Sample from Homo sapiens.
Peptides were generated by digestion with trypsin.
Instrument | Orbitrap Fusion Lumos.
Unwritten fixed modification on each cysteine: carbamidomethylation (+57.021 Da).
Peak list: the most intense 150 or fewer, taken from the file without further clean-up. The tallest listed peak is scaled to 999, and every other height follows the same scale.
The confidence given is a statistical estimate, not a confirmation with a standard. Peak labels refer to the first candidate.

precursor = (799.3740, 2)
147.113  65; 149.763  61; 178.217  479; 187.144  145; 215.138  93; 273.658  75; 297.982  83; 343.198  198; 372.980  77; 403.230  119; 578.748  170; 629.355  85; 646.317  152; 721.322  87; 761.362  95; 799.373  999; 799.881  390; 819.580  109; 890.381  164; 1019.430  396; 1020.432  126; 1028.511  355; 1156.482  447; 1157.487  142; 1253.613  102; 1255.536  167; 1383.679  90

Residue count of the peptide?
It contains 13 residues.

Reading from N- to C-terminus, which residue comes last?
Arginine, symbol R.

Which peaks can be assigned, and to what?
y(3) = 403.23; y(5) = 646.32; y(7) = 890.38; y(8) = 1019.43; y(9) = 1156.48; y(9)^2 = 578.75; y(10) = 1255.54; b(2) = 215.14; b(3) = 343.20; a(2) = 187.14; parent^2 = 799.37; parent^2 M+1 = 799.88; y(8) M+1 = 1020.43; y(9) M+1 = 1157.49

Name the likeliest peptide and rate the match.
TLQVHEEDQDVER (confident)

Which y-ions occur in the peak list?
y3, y5, y7, y8, y9 and y10.

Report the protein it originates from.
ATP-binding cassette sub-family B member 6 (ABCB6, Q9NP58), residues 215 to 227.

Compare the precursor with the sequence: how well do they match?
The m/z calculates to 799.3763, so the error is -2.8 ppm.